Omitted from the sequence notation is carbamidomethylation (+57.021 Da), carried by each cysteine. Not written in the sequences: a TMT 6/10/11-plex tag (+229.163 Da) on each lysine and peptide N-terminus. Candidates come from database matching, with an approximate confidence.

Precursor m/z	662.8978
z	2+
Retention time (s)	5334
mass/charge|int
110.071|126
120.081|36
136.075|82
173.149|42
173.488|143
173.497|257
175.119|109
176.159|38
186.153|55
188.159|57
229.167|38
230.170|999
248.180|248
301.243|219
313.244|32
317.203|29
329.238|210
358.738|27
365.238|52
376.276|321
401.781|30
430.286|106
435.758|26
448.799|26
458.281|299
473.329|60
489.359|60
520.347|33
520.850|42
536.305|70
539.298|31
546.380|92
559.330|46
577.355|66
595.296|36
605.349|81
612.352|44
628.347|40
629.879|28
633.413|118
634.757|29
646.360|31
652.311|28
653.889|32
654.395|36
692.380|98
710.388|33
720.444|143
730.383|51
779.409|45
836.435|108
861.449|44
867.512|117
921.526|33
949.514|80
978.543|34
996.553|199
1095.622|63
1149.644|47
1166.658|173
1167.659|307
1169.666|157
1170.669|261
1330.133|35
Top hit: VEFSSGLK (prob. 0.99)
Elemental formula: C55[13C]8H103N11[15N]2O17
Matched intensity: 53%
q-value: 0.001
Neutral mass: 1323.781 Da
Cleavage: one end was not made by the enzyme
Order not fixed by the main ion series: none
What each peak is:
230.170,tag ion
376.276,y1
458.281,b2
301.243,a1
329.238,b1
996.553,y7
720.444,y5
633.413,y4
867.512,y6
836.435,b6
430.286,a2
692.380,b4
546.380,y3
605.349,b3
949.514,b7
577.355,a3
489.359,y2
779.409,b5
654.395,precursor-18^2+i
120.081,imm. F
978.543,y7-18
921.526,a7
653.889,precursor-18^2

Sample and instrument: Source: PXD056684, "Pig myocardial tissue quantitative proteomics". The sample comes from Sus scrofa domesticus. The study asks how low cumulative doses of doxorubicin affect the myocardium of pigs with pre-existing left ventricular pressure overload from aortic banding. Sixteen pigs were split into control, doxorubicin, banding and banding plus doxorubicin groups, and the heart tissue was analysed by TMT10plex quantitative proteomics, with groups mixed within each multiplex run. Experimental condition: strain: Large White; material: myocardial tissue. Protein cleavage by trypsin. Fragmentation: HCD; instrument: Orbitrap Fusion.